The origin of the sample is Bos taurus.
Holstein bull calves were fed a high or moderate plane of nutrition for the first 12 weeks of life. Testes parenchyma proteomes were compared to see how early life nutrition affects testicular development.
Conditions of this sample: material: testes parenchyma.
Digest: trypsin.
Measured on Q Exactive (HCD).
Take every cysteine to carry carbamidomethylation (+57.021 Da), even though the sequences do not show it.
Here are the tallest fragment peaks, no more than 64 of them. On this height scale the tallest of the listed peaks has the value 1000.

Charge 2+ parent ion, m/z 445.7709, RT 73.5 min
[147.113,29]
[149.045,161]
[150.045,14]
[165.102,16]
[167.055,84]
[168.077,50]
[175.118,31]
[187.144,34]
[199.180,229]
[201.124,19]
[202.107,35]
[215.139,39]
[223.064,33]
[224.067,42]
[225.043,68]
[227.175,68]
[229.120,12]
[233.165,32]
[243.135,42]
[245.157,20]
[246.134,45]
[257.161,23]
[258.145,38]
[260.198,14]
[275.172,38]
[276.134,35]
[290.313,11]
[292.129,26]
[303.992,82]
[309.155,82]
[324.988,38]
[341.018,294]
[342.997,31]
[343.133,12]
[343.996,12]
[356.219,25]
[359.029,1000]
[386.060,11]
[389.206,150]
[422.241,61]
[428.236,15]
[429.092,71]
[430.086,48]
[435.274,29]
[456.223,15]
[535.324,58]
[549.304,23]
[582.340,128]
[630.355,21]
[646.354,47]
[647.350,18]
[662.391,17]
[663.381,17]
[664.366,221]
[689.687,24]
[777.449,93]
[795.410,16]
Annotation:
m/z 147.113: y1
m/z 275.172: y2
m/z 422.241: y3
m/z 535.324: y4
m/z 664.366: y5
m/z 777.449: y6
m/z 227.175: b2
m/z 356.219: b3
m/z 257.161: y2-H2O
m/z 258.145: y2-NH3
m/z 646.354: y5-H2O
m/z 199.180: a2
Best candidate: LLELFQK
P(correct): 0.99
Theoretical neutral mass: 889.5273 Da; Bond coverage: 6 of 6; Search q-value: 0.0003; Species: Bos taurus; Measured neutral mass: 889.527 Da; Order not shown by the fragments: none